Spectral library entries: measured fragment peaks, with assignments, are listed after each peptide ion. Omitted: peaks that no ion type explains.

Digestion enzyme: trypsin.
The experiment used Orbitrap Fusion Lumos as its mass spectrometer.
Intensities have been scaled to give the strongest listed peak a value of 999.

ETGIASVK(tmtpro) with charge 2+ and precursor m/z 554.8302
[
mz: 213.087, int: 109 b2-H2O
mz: 231.097, int: 65 b2
mz: 270.108, int: 220 b3-H2O
mz: 272.160, int: 52 TGI internal
mz: 288.119, int: 293 b3
mz: 305.214, int: 44 intact tag
mz: 343.198, int: 27 TGIA internal
mz: 373.207, int: 131 a4
mz: 383.192, int: 150 b4-H2O
mz: 401.203, int: 53 b4
mz: 451.320, int: 995 y1
mz: 454.230, int: 42 b5-H2O
mz: 472.240, int: 15 b5
mz: 550.388, int: 429 y2
mz: 619.409, int: 37 y3-H2O
mz: 637.420, int: 769 y3
mz: 690.447, int: 86 y4-H2O
mz: 708.457, int: 999 y4
mz: 821.544, int: 29 y5
mz: 878.561, int: 60 y6
]
Estimated probability: 99%